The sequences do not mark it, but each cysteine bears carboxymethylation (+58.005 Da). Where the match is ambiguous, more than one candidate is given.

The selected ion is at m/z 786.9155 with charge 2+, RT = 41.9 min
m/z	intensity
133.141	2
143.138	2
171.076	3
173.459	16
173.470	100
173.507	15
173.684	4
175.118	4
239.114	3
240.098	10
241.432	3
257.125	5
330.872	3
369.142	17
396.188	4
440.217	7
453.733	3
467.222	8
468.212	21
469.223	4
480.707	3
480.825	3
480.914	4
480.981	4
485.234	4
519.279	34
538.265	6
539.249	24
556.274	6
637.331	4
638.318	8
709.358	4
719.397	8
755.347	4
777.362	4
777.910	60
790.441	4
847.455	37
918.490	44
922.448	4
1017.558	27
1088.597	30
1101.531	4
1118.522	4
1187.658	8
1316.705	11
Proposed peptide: QQEVAVAGASLPTSSK (99%)
Modifications: none
Calculated monoisotopic mass: 1571.8155 Da
Mass error: +0.6 ppm
Bonds covered: 9 of 15
Observed mass: 1571.816 Da
Labelled peaks:
ion	m/z
y5	519.279
y7	719.397
y8	790.441
y9	847.455
y10	918.490
y11	1017.558
y12	1088.597
y13	1187.658
y14	1316.705
b2	257.125
b4	485.234
b5	556.274
b2-H2O	239.114
b2-NH3	240.098
b3-NH3	369.142
b4-H2O	467.222
b4-NH3	468.212
b5-H2O	538.265
b5-NH3	539.249
b6-H2O	637.331
b6-NH3	638.318
b7-NH3	709.358
p-H2O++	777.910

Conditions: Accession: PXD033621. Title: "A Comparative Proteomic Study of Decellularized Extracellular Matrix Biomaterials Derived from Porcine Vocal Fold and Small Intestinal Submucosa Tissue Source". This one is from Sus scrofa. The protease used was trypsin. Spectra from Orbitrap Fusion.